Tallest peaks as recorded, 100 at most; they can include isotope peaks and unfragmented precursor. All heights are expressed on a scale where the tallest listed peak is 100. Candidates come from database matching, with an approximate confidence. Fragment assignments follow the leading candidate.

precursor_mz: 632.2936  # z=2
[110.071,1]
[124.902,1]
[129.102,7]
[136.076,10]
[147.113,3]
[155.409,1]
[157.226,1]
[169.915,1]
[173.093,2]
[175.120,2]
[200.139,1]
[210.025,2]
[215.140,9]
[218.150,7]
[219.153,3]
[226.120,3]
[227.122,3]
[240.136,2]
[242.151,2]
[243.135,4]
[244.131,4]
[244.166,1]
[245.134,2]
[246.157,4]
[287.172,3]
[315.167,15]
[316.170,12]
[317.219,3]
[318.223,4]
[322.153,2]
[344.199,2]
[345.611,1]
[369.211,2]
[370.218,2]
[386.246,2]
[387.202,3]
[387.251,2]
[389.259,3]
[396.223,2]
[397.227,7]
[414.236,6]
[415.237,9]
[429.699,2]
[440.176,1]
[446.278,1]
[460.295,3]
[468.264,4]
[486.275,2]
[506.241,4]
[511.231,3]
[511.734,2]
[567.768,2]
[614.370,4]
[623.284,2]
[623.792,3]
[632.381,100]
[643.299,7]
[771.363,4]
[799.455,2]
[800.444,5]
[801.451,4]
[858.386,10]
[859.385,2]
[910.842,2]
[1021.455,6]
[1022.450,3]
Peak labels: immonium H (110.071); immonium Y (136.076); y1 (175.120); a2 (215.140); b2 (243.135); y2 (246.157); y5 2+ (322.153); y7 2+ (429.699); y4 (506.241); y8 2+ (511.231); y8 2+ isotope (511.734); y9 2+ (567.768); prec-H2O 2+ (623.284); prec-H2O 2+ isotope (623.792); y5 (643.299); y6 (771.363); y7 (858.386); y7 isotope (859.385); y8 (1021.455); y8 isotope (1022.450)
First choice: ELYSQHMEAR
P(correct): 0.99
Modifications: none | Formula: C53H82N16O18S | Theoretical neutral mass: 1262.5714 Da | Bond coverage: 8 of 9 | Stretches of unproven order: M7-E8

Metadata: Enzyme used for proteolysis: trypsin. Tandem mass spectra were obtained on Q Exactive by means of HCD fragmentation.